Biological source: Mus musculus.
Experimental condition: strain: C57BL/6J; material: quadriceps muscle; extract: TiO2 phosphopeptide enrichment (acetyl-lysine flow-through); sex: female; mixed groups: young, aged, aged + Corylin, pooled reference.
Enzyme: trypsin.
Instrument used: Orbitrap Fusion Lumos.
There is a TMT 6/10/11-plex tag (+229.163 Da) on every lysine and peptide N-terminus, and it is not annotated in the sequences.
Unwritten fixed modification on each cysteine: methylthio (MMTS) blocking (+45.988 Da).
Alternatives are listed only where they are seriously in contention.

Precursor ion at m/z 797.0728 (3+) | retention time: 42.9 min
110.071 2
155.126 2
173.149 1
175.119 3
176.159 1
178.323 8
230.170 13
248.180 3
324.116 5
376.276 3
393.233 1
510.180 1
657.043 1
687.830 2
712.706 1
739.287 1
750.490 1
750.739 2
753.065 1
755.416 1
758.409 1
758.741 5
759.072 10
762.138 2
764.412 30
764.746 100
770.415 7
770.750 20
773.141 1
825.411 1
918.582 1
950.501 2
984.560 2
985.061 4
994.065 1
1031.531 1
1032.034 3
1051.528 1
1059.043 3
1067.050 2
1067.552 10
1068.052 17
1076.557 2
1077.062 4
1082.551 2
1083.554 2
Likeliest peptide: YKVS(ph)YNKQTGECR (strong, 85%) / YKVSY(ph)NKQTGECR (very weak, 10%)
Localization is not certain.
Modified residues: phosphorylation on S4 | Formula: C92[13C]12H169N23[15N]3O31PS2 | Explained intensity: 22% | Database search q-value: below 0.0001 | Source protein: Titin (Ttn, A2ASS6) | Protein's organism: Mus musculus | Measured neutral mass: 2388.197 Da | Order taken from the database: V3-K7, Q8-T9, G10-E11
Explained peaks, taking the likeliest candidate: 175.119 y1+; 230.170 intact tag; 324.116 y2+; 393.233 b1+; 510.180 y4+; 739.287 y6+; 750.490 b2+; 764.412 p-H3PO4+++; 918.582 b4-H3PO4+; 984.560 b11-H3PO4++; 985.061 b11-H3PO4++ isotope